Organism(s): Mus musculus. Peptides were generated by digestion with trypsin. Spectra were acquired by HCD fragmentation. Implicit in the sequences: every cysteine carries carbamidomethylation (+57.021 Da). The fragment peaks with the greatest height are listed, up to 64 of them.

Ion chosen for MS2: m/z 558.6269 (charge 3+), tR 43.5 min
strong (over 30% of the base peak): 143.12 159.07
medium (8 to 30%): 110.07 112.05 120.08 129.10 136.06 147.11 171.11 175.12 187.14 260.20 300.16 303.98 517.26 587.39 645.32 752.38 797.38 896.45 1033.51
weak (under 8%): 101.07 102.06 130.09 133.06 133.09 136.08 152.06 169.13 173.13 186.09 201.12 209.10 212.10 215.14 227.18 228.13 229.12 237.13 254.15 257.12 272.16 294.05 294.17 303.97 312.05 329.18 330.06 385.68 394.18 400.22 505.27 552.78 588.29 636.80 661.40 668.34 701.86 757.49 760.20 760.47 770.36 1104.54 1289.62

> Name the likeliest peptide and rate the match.
GITINAAHVEYSTAAR
How sure: 99%
Runners-up: n/a

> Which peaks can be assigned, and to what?
175.12  y1
505.27  y5
668.34  y6
797.38  y7
896.45  y8
1033.51  y9
517.26  y9 2+
1104.54  y10
552.78  y10 2+
588.29  y11 2+
1289.62  y12
645.32  y12 2+
701.86  y13 2+
752.38  y14 2+
171.11  b2
272.16  b3
636.80  y12-NH3 2+
254.15  b3-H2O
143.12  a2
186.09  internal NA
187.14  internal IT-CO
201.12  internal VE-CO
209.10  internal AH
215.14  internal IT
228.13  internal IN
229.12  internal VE
237.13  internal HV
257.12  internal NAA
329.18  internal TIN
394.18  internal NAAH
400.22  internal TINA
102.06  immonium E
110.07  immonium H
136.08  immonium Y

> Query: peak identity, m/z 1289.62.
The peak at m/z 1289.62 is y12: the last 12 residues (NAAHVEYSTAAR), charge 1+.

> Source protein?
Elongation factor Tu, mitochondrial (Tufm, Q8BFR5), residues 105 to 120.

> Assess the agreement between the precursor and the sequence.
The deviation from the calculated m/z of 558.6250 is +3.3 ppm.